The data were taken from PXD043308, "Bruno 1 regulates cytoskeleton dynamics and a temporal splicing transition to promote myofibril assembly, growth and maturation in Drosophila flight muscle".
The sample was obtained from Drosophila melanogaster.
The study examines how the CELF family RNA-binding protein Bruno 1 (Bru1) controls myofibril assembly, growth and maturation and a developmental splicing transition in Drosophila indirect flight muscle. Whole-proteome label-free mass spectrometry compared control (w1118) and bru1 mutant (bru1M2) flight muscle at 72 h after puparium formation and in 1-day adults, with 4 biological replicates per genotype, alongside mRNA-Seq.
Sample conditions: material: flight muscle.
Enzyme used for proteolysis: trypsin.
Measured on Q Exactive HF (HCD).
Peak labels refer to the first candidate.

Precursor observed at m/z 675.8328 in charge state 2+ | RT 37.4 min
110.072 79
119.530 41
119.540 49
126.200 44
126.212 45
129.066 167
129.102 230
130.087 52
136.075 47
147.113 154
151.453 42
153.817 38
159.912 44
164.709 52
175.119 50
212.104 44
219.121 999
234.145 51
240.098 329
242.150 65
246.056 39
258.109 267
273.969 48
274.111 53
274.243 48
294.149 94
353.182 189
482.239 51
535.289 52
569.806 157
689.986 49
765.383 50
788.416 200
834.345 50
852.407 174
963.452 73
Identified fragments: y1-H2O at 129.102; y1-NH3 at 130.087; y1 at 147.113; b2-H2O at 240.098; b2 at 258.109; y2 at 294.149; b3-H2O at 353.182; y4 at 535.289; y6 at 765.383; y7-CH4SO at 788.416; y7 at 852.407; y8-NH3 at 963.452
Peptide candidates: {"EQLQSTELQM[Oxidation]K": "99%"}
Mass error: +1.0 ppm
Matched intensity: 44%
Cleavages seen: 6 of 10
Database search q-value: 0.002
From protein: Uncharacterized protein, isoform D (Dmel\CG18304, M9PCE3)
Precursor neutral mass: 1349.651 Da
Residues whose order the peaks leave open: E1-Q2, L3-Q4, T6-E7, L8-Q9